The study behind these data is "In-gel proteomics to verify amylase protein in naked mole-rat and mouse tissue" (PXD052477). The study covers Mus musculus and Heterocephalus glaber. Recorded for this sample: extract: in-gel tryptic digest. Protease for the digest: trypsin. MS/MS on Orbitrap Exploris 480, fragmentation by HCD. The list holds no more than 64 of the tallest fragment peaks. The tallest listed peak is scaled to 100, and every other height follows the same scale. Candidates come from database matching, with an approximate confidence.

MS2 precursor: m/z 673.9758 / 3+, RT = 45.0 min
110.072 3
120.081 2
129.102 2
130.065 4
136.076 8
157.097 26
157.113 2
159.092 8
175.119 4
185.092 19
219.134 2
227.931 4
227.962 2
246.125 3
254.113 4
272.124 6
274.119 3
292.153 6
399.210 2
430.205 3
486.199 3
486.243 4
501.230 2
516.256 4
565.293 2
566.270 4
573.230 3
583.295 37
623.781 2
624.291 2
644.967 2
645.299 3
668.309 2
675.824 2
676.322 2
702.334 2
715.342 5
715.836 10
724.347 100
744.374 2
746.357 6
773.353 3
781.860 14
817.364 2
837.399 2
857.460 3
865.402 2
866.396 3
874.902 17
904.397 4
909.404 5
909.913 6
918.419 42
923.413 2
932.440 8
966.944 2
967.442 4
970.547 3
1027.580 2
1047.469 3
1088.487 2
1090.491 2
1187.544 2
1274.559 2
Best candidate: SPSWDPFRDWYPSHSR
Probability correct: 99%
Other contenders: none found
Elemental formula: C93H122N26O26
Precursor error: +1.6 ppm
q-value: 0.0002
Annotation: 175.119 = y1, 399.210 = y3, 486.243 = y4, 583.295 = y5, 292.153 = y5(2+), 746.357 = y6, 932.440 = y7, 1047.469 = y8, 675.824 = y10(2+), 724.347 = y11(2+), 781.860 = y12(2+), 874.902 = y13(2+), 918.419 = y14(2+), 966.944 = y15(2+), 644.967 = y15(3+), 185.092 = b2, 272.124 = b3, 573.230 = b5, 817.364 = b7, 1088.487 = b9, 1274.559 = b10, 923.413 = b15(2+), 565.293 = y5-H2O, 566.270 = y5-NH3, 715.342 = y11-H2O(2+), 715.836 = y11-NH3(2+), 773.353 = y12-NH3(2+), 866.396 = y13-NH3(2+), 909.404 = y14-H2O(2+), 909.913 = y14-NH3(2+), 254.113 = b3-H2O, 157.097 = a2, 668.309 = precursor-NH3(3+), 246.125 = SW-CO internal, 274.119 = SW internal, 486.199 = PSWD internal, 516.256 = DPFR internal, 702.334 = PFRDW internal, 865.402 = PFRDWY internal, 110.072 = imm(H), 120.081 = imm(F), 136.076 = imm(Y), 159.092 = imm(W), 645.299 = y15(3+) 13C, 676.322 = y10(2+) 13C, 967.442 = y15(2+) 13C